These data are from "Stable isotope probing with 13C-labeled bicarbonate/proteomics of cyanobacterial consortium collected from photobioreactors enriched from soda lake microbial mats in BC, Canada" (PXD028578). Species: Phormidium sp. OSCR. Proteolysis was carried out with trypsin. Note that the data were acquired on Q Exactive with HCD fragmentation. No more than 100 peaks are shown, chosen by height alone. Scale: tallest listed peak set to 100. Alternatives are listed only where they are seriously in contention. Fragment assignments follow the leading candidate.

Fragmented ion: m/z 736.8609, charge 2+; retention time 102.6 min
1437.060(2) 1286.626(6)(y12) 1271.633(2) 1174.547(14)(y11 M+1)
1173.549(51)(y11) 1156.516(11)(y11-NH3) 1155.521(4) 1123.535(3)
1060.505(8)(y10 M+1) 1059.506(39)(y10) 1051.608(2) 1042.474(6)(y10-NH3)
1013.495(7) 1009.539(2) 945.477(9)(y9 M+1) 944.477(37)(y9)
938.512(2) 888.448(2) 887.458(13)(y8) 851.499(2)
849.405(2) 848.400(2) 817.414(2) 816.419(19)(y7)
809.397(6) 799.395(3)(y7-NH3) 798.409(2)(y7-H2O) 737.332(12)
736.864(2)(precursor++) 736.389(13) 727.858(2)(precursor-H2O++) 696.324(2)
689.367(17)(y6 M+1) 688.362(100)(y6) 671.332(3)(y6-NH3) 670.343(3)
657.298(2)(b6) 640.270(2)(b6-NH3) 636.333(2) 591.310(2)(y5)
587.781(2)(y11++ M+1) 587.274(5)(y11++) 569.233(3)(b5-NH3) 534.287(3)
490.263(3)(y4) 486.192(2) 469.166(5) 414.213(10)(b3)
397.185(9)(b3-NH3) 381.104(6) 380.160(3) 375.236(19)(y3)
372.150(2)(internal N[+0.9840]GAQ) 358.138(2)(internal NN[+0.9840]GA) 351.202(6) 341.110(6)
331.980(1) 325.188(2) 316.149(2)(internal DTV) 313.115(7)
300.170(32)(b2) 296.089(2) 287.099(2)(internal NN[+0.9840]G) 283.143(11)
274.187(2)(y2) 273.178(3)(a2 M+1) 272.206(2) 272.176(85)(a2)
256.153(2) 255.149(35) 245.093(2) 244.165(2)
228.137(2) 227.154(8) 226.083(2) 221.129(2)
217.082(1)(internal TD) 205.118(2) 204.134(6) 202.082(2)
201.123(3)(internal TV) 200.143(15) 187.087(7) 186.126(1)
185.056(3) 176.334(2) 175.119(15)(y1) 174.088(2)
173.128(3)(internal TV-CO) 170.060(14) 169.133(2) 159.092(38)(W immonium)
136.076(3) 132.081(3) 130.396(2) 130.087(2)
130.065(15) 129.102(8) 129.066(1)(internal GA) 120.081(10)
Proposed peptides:
  WLNN[+0.9840]GAQPTDTVR (confidence 99%)
Elemental formula: C63H97N19O22
Theoretical neutral mass: 1471.7056 Da
Backbone bonds with an ion: 12 of 12
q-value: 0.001